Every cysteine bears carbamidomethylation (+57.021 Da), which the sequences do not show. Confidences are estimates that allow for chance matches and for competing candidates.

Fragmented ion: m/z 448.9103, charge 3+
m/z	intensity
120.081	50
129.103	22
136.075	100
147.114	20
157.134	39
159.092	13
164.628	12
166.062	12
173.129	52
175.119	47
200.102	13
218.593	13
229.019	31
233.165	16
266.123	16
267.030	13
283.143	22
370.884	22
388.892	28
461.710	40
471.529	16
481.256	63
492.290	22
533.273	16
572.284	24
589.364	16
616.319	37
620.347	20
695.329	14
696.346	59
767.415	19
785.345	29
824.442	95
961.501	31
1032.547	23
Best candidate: LAQAHGFQGFLR
Confidence in the match: 99%
Alternatives: -
Chemical formula: C62H93N19O15
Monoisotopic mass: 1343.7099 Da
Error: -0.6 ppm
Share of listed intensity explained: 47%
Bonds covered: 8 of 11
Protein: Spectrin beta chain, non-erythrocytic 2 (SPTBN2, O15020)
Species: Homo sapiens
Observed mass: 1343.709 Da
Ions assigned:
ion	m/z
y(1)	175.12
y(4)	492.29
y(5)	620.35
y(6)	767.42
y(7)	824.44
y(8)	961.50
y(8)++	481.26
y(9)	1032.55
y(11)++	616.32
y(10)-NH3++	572.28
a(2)	157.13
internal AQ	200.10
internal AHG	266.12
Imm-F	120.08

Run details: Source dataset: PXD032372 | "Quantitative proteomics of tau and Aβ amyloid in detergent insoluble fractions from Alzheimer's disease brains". Biological source: Homo sapiens. Conditions of this sample: material: frontal cortex; clinical group: Alzheimer's disease. The digest was prepared with trypsin. Fragmentation: HCD; instrument: Orbitrap Eclipse.